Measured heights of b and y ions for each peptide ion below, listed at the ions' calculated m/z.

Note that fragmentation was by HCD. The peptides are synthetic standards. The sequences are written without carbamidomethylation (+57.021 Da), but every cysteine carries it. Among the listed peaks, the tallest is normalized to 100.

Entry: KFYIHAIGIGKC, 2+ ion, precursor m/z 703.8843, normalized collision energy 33
179.048 100 y_1
276.171 20 b_2
307.143 48 y_2
364.165 90 y_3
380.711 8 b_6²⁺
428.229 14 y_8²⁺
437.253 3 b_7²⁺
439.234 26 b_3
465.763 15 b_8²⁺
477.249 15 y_4
484.771 4 y_9²⁺
534.270 64 y_5
550.816 3 b_10²⁺
552.318 27 b_4
566.303 8 y_10²⁺
614.864 12 b_11²⁺
639.837 10 y_11²⁺
647.354 41 y_6
689.377 34 b_5
718.392 41 y_7
760.414 37 b_6
855.451 62 y_8
873.498 28 b_7
930.520 33 b_8
968.535 18 y_9
1043.604 31 b_9
1100.625 20 b_10
1131.598 24 y_10
1228.720 3 b_11
1278.666 12 y_11

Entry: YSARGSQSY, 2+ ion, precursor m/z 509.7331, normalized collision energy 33
182.081 92 y_1
251.103 24 b_2
269.113 56 y_2
375.680 6 b_7²⁺
419.196 7 b_8²⁺
478.241 13 b_4
535.262 4 b_5
622.294 24 b_6
697.326 6 y_6
750.353 100 b_7
768.363 37 y_7
837.385 58 b_8
855.396 65 y_8

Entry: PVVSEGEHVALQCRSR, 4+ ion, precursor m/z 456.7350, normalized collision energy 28
175.119 4 y_1
197.128 28 b_2
296.197 3 b_3
376.201 11 y_9³⁺
410.216 3 y_6²⁺
418.201 9 b_8²⁺
438.223 12 y_11³⁺
445.735 27 y_7²⁺
481.237 10 y_12³⁺
495.269 26 y_8²⁺
510.248 60 y_13³⁺
543.271 100 y_14³⁺
563.799 16 y_9²⁺
576.293 18 y_15³⁺
628.320 9 y_10²⁺
656.831 23 y_11²⁺
721.352 23 y_12²⁺
764.868 75 y_13²⁺
814.402 6 y_14²⁺

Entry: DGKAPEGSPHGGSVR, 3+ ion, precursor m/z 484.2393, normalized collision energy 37
175.119 30 y_1
301.151 20 b_3
306.664 33 y_6²⁺
355.191 46 y_7²⁺
372.188 49 b_4
427.217 16 y_9²⁺
475.262 87 y_5
491.739 26 y_10²⁺
540.265 92 y_11²⁺
612.321 41 y_6
709.374 100 y_7
853.427 44 y_9
982.470 44 y_10

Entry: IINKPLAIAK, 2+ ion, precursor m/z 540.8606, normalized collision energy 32
147.113 24 y_1
218.150 30 y_2
227.175 34 b_2
306.708 1 y_6²⁺
331.234 7 y_3
341.218 10 b_3
370.755 4 y_7²⁺
375.747 4 b_7²⁺
402.271 8 y_4
427.777 39 y_8²⁺
432.289 1 b_8²⁺
467.808 1 b_9²⁺
469.313 3 b_4
484.319 40 y_9²⁺
515.355 3 y_5
566.366 1 b_5
612.408 100 y_6
679.450 2 b_6
740.503 21 y_7
750.487 14 b_7
854.546 77 y_8
863.571 9 b_8
934.608 4 b_9
967.630 8 y_9

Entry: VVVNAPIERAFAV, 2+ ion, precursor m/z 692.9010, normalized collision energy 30
118.086 4 y_1
189.123 7 y_2
199.144 49 b_2
298.213 10 b_3
412.255 6 b_4
451.758 14 y_8²⁺
483.293 11 b_5
487.277 4 y_9²⁺
563.330 10 y_5
634.362 5 b_12²⁺
693.429 17 b_7
805.457 3 y_7
902.509 100 y_8
973.547 18 y_9
1049.610 4 b_10
1087.589 33 y_10
1186.658 25 y_11

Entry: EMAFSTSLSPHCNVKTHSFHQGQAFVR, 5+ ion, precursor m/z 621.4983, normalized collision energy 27
175.119 8 y_1
261.090 19 b_2
332.127 8 b_3
403.219 5 y_7²⁺
421.256 2 y_3
471.749 7 y_8²⁺
472.237 4 y_12³⁺
492.293 5 y_4
514.936 3 y_13³⁺
545.283 4 y_9²⁺
588.799 13 y_10²⁺
620.352 3 y_5
639.316 9 y_16³⁺
657.329 100 y_11²⁺
677.373 15 y_6
685.003 31 y_17³⁺
707.852 15 y_12²⁺
717.354 92 y_18³⁺
746.364 54 y_19³⁺
771.900 5 y_13²⁺
784.059 27 y_20³⁺
805.432 7 y_7
813.070 52 y_21³⁺
846.752 22 y_22³⁺
875.763 32 y_23³⁺
1075.527 4 y_18²⁺

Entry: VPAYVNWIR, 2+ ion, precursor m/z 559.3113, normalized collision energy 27
175.119 3 y_1
197.128 9 b_2
268.166 4 b_3
288.203 1 y_2
425.732 1 y_6²⁺
431.229 5 b_4
474.282 2 y_3
509.777 100 y_8²⁺
530.297 1 b_5
588.325 8 y_4
644.340 1 b_6
687.394 12 y_5
850.457 18 y_6
921.494 26 y_7
1018.547 7 y_8

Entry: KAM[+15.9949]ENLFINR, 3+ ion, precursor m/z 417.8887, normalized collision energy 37
175.119 48 y_1
200.139 22 b_2
201.627 1 y_3²⁺
289.162 38 y_2
347.175 8 b_3
388.724 1 y_6²⁺
402.246 100 y_3
476.217 8 b_4
549.314 64 y_4
590.260 16 b_5
662.398 4 y_5
703.344 7 b_6

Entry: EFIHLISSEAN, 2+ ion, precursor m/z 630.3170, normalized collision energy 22
133.061 100 y_1
204.098 59 y_2
277.118 3 b_2
333.140 10 y_3
420.173 13 y_4
507.205 30 y_5
527.261 5 b_4
528.772 28 b_9²⁺
564.290 27 b_10²⁺
620.289 6 y_6
640.345 20 b_5
753.429 63 b_6
840.461 19 b_7
870.432 3 y_8
927.493 11 b_8
983.516 4 y_9
1056.536 59 b_9
1127.573 100 b_10

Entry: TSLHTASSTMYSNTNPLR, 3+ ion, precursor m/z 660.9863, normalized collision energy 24
175.119 11 y_1
385.256 40 y_3
401.214 7 y_7²⁺
439.230 5 b_4
443.717 7 b_9²⁺
482.746 26 y_8²⁺
499.299 32 y_4
509.237 11 b_10²⁺
590.769 11 b_11²⁺
598.790 3 y_10²⁺
600.346 40 y_5
611.315 8 b_6
634.285 14 b_12²⁺
691.306 4 b_13²⁺
698.347 6 b_7
714.389 65 y_6
741.830 16 b_14²⁺
785.379 18 b_8
801.421 100 y_7
886.427 35 b_9
964.485 66 y_8
1017.467 56 b_10
1095.525 7 y_9
1180.530 15 b_11
1267.562 6 b_12